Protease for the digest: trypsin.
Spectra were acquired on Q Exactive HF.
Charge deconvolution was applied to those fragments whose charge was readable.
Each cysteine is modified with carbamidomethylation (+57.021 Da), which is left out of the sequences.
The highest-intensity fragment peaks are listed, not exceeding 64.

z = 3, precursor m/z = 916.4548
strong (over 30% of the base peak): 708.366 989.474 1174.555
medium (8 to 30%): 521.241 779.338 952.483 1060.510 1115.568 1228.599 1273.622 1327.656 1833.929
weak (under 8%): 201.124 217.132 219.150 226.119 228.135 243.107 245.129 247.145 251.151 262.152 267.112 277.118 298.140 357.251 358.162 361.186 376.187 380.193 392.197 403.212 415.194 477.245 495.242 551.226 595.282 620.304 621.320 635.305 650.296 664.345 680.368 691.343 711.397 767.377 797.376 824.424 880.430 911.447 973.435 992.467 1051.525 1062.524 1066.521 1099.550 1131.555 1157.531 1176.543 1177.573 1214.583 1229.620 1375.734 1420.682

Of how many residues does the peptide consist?
Number of residues: 24.

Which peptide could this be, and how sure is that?
  IHESAGLPFFEVFVNAPLEVCESR | very strong

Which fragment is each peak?
  219.150 internal-VF-28
  245.129 y2-17
  247.145 internal-VF
  251.151 b2
  262.152 y2
  267.112 y4-18^2
  277.118 internal-FE
  298.140 b6^2
  361.186 internal-FVN
  376.187 internal-FEV
  380.193 b3
  392.197 internal-PFF
  403.212 b8^2
  495.242 y8^2
  521.241 internal-PFFE
  551.226 y4
  595.282 b6
  620.304 internal-PFFEV
  650.296 y5
  664.345 b12^2
  680.368 a7
  708.366 b7
  767.377 internal-PFFEVF
  779.338 y6
  952.483 b9
  989.474 y8
  1060.510 y9
  1099.550 b10
  1157.531 y10-17
  1174.555 y10
  1228.599 b11
  1273.622 y11
  1327.656 b12
  1420.682 y12